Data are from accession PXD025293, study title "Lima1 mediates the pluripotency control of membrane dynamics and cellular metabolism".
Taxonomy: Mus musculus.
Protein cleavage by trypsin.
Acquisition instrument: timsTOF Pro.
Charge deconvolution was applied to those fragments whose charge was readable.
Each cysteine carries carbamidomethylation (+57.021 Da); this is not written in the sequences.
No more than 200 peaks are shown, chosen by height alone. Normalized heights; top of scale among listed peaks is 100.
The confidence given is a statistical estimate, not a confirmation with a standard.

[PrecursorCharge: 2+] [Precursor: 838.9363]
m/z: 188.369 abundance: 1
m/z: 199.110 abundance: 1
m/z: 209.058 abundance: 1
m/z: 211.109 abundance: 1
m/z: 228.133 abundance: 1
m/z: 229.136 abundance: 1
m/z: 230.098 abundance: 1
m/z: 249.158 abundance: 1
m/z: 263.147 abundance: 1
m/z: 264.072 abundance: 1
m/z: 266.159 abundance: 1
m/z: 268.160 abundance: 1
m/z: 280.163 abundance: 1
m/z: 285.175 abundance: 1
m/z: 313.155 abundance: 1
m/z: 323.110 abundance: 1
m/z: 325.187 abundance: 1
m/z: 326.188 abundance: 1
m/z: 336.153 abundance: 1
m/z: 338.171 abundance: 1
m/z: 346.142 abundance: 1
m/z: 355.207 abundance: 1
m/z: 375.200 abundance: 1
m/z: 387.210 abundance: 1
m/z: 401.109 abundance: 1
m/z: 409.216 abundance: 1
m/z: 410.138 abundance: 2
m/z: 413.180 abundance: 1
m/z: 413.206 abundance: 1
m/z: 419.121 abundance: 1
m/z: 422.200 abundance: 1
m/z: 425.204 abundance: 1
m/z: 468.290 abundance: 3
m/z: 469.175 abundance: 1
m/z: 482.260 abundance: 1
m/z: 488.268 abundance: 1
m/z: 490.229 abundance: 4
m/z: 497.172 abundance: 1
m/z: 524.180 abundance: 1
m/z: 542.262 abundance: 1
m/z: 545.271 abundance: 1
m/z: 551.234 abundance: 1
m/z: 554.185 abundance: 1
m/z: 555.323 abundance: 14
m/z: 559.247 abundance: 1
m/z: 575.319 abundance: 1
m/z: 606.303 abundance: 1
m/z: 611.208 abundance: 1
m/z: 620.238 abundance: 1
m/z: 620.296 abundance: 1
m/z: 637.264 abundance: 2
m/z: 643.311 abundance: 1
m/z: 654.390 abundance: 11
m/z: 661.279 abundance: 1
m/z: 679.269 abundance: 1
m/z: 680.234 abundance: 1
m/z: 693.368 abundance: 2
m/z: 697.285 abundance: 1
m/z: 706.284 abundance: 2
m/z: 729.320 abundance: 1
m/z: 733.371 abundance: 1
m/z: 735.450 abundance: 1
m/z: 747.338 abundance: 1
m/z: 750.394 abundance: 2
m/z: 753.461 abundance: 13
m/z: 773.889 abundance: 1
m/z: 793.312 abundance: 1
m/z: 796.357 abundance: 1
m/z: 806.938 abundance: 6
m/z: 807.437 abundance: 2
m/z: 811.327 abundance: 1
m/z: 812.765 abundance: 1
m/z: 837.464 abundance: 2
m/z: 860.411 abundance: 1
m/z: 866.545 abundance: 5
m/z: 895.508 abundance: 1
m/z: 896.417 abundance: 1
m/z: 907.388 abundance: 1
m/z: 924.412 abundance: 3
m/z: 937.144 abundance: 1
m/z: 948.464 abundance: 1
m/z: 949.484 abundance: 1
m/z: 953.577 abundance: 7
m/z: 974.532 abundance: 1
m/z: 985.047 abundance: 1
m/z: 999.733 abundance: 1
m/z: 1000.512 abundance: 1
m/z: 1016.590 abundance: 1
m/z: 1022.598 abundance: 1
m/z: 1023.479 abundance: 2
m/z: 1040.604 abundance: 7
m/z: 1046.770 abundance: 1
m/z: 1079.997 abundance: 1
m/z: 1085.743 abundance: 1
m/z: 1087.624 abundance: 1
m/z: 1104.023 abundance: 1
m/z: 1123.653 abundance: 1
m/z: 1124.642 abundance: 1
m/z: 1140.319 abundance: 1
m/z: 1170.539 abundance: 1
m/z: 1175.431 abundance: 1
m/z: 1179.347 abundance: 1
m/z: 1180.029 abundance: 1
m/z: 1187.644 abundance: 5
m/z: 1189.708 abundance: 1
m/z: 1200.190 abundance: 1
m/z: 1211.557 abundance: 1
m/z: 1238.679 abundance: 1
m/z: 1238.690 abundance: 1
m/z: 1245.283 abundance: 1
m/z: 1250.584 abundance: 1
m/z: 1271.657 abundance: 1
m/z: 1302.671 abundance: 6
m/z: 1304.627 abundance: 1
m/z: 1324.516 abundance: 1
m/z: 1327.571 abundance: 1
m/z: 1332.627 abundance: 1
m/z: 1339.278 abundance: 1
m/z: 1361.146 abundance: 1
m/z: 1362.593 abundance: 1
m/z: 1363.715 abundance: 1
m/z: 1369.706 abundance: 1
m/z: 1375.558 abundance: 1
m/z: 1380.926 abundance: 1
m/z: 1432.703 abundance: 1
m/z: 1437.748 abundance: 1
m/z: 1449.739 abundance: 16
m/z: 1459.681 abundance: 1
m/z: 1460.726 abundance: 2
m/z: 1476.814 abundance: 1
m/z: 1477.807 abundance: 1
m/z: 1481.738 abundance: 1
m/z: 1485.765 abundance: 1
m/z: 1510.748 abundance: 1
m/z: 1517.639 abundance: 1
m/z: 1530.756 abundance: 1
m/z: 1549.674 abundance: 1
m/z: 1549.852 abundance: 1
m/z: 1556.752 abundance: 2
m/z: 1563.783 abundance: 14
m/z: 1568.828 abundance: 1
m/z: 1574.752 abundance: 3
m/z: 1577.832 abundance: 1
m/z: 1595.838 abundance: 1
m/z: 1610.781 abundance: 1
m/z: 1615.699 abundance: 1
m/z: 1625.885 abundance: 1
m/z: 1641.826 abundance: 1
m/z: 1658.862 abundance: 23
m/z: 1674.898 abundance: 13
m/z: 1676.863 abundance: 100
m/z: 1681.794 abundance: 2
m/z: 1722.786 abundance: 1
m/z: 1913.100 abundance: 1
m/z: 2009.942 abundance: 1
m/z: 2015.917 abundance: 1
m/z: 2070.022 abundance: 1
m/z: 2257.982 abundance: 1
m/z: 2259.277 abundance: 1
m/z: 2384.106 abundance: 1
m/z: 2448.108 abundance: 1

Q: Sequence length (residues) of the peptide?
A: Residues: 15.

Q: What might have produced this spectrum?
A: INFDM(+15.99)SSLVVSLAHK
Estimated probability: 99%

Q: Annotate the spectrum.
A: b2-NH3 at 211.109 | b2 at 228.133 | b2 M+1 at 229.136 | y2-H2O at 266.159 | y3 at 355.207 | b3 at 375.200 | int(SLAH) at 409.216 | int(FDM(+15.99)) at 410.138 | y4 at 468.290 | b4 at 490.229 | int(FDM(+15.99)S) at 497.172 | int(NFDM(+15.99)) at 524.180 | y5 at 555.323 | b5-NH3 at 620.238 | b5 at 637.264 | y6 at 654.390 | b6-H2O at 706.284 | y7-H2O at 735.450 | y7 at 753.461 | b7-H2O at 793.312 | parent-CH4SO^2+ at 806.938 | parent-CH4SO^2+ M+1 at 807.437 | b7 at 811.327 | b8-CH4SO at 860.411 | y8 at 866.545 | a8 at 896.417 | b8-NH3 at 907.388 | b8 at 924.412 | y9 at 953.577 | y10-H2O at 1022.598 | b9 at 1023.479 | y10 at 1040.604 | y11 at 1187.644 | y12-CH4SO at 1238.679 | y12 at 1302.671 | y13-NH3 at 1432.703 | y13 at 1449.739 | b14 at 1530.756 | y14 at 1563.783 | parent at 1676.863